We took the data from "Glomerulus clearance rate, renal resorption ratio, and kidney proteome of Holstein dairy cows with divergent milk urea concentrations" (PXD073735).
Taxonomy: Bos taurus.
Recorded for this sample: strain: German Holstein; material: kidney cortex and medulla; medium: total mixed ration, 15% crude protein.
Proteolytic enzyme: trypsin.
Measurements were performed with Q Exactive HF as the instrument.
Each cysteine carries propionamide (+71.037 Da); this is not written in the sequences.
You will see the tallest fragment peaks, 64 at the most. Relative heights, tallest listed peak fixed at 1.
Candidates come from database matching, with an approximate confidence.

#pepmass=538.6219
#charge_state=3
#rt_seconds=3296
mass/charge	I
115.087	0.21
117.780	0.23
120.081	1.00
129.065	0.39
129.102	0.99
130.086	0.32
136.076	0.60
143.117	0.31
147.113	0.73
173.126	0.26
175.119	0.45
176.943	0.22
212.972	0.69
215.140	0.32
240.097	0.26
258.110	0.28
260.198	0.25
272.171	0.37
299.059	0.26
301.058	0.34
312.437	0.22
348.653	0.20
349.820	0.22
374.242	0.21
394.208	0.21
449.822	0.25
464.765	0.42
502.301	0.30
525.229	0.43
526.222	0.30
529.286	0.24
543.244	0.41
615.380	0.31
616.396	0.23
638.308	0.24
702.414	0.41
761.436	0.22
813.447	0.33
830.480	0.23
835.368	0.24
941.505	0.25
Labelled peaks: 129.102 y1-18; 130.086 y1-17; 147.113 y1; 240.097 b2-18; 258.110 b2; 260.198 y2; 374.242 y3; 502.301 y4; 525.229 b5-18; 526.222 b5-17; 543.244 b5; 615.380 y5; 702.414 y6; 813.447 y7-17; 830.480 y7; 941.505 y8-17
Possible identities:
1. QELDGIQQSLQNIK (very strong)
Modifications: none; Molecular formula: C68H116N20O25; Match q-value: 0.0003; Protein's organism: Bos taurus; Stretches of unproven order: Q1-E2, L3-G5, I6-Q7